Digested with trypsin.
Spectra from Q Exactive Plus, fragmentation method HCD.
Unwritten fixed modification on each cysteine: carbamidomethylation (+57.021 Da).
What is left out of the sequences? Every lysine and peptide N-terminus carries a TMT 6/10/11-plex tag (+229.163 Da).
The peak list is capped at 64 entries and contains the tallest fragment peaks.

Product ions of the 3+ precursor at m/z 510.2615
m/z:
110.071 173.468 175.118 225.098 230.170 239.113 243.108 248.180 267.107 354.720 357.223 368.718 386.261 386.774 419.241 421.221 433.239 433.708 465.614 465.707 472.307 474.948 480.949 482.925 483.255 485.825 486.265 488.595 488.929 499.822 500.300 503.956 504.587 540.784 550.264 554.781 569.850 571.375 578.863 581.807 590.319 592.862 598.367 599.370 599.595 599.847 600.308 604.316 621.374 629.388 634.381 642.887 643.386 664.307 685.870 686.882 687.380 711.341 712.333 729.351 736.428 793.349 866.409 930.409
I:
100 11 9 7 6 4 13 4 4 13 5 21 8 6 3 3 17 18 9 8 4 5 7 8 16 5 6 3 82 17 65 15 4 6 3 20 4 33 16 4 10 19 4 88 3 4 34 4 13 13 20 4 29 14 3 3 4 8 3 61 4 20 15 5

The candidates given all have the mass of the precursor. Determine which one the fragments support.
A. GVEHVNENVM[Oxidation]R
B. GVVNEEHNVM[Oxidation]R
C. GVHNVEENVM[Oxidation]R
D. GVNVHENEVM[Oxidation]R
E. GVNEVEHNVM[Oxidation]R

D; GVNVHENEVM[Oxidation]R.

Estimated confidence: firm
Labelled peaks:
175.118  y1
421.221  y3
550.264  y4
664.307  y5
793.349  y6
930.409  y7
465.707  y7^2
386.261  b2
500.300  b3
599.370  b4
736.428  b5
368.718  b5^2
433.239  b6^2
554.781  b8^2
604.316  b9^2
357.223  y3-CH4SO
486.265  y4-CH4SO
600.308  y5-CH4SO
729.351  y6-CH4SO
866.409  y7-CH4SO
433.708  y7-CH4SO^2
472.307  a3
571.375  a4
488.929  p-CH4SO^3
504.587  p-NH3^3
239.113  int HE-CO
267.107  int HE
110.071  Imm-H
230.170  tag ion